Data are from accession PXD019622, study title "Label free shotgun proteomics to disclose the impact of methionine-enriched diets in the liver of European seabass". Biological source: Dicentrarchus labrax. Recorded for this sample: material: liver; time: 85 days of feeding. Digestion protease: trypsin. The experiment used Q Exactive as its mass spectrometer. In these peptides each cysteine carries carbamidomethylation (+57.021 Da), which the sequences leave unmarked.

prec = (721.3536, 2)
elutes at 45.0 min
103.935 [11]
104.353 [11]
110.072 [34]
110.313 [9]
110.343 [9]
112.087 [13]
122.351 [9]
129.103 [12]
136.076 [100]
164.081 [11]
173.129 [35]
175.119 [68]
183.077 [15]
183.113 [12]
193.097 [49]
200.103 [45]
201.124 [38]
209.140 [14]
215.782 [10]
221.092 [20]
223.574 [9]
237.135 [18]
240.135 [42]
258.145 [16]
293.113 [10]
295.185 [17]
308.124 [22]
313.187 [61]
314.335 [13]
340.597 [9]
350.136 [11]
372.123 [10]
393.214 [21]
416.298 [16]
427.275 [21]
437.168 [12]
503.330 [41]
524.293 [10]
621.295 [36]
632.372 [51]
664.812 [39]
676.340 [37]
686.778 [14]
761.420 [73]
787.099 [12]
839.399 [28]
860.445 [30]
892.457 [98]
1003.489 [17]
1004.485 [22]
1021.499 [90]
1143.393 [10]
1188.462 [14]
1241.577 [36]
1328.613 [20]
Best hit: LSGYEMEESIKR (99%)
Mods: none; Monoisotopic mass: 1440.6919 Da; Mass error: +0.5 ppm; Share of listed intensity explained: 64%; Cleavages seen: 10 of 11; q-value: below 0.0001; Protein: Annexin (anxa5b, A0A8C4I3K7); Observed mass: 1440.693 Da; Residues the ladder does not order: I10-K11
Assigned peaks:
175.119	y1+
416.298	y3+
503.330	y4+
632.372	y5+
761.420	y6+
892.457	y7+
1021.499	y8+
1241.577	y10+
621.295	y10++
1328.613	y11+
664.812	y11++
201.124	b2+
258.145	b3+
1003.489	y8-H2O+
183.113	b2-H2O+
240.135	b3-H2O+
173.129	a2+
193.097	internal-GY-CO
221.092	internal-GY
293.113	internal-YE
308.124	internal-SGY
350.136	internal-GYE
437.168	internal-SGYE
112.087	immonium R-NH3
136.076	immonium Y